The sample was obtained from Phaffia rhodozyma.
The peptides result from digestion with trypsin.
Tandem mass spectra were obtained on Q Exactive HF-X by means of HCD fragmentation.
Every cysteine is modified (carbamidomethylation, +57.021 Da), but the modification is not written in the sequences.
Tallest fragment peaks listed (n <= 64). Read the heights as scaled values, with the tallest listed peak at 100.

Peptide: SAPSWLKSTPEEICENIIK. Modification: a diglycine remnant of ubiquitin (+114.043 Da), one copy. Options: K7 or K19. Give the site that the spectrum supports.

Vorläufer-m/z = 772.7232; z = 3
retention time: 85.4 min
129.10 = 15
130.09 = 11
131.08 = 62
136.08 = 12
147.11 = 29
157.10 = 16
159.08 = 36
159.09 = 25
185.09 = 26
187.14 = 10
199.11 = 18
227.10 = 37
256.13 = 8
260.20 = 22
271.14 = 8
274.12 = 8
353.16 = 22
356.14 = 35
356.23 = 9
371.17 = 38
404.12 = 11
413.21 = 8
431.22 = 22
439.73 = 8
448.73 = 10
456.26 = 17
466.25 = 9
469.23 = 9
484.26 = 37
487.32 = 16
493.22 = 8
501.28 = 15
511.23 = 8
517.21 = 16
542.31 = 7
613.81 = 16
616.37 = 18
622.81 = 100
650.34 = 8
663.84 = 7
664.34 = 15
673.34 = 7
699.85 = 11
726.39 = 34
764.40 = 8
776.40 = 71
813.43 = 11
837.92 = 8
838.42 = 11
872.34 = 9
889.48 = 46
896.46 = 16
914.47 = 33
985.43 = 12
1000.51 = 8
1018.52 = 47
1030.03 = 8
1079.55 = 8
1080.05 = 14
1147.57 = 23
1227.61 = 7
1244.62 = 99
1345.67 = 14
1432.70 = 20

The modified residue is K7: SAPSWLK(gg)STPEEICENIIK. For y10++ at 622.81, y6 at 776.40 and y10 at 1244.62, K7 gives a match and placement on K19 gives none.

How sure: confident, 99%
Fragment annotation: 129.10 -> y1-H2O, 130.09 -> y1-NH3, 131.08 -> a2, 147.11 -> y1, 157.10 -> int. PS-CO, 159.08 -> b2, 159.09 -> W immonium, 185.09 -> int. PS, 187.14 -> y3++, 199.11 -> int. TP, 227.10 -> int. PE, 256.13 -> b3, 260.20 -> y2, 274.12 -> int. SW, 353.16 -> int. PSW-H2O, 356.14 -> int. PEE, 356.23 -> int. LK(gg), 371.17 -> int. PSW, 404.12 -> int. CEN, 413.21 -> int. K(gg)ST-H2O, 431.22 -> int. K(gg)ST, 469.23 -> int. PEEI, 484.26 -> int. PSWL, 487.32 -> y4, 511.23 -> b5-H2O, 517.21 -> int. ICEN, 542.31 -> int. WLK(gg), 613.81 -> y10-H2O++, 616.37 -> y5, 622.81 -> y10++, 664.34 -> y11-H2O++, 673.34 -> y11++, 726.39 -> int. PSWLK(gg), 776.40 -> y6, 813.43 -> int. PSWLK(gg)S, 837.92 -> y13++, 838.42 -> y13++ iso1, 889.48 -> y7, 1000.51 -> y8-H2O, 1018.52 -> y8, 1079.55 -> y17++, 1080.05 -> y17++ iso1, 1147.57 -> y9, 1244.62 -> y10, 1345.67 -> y11, 1432.70 -> y12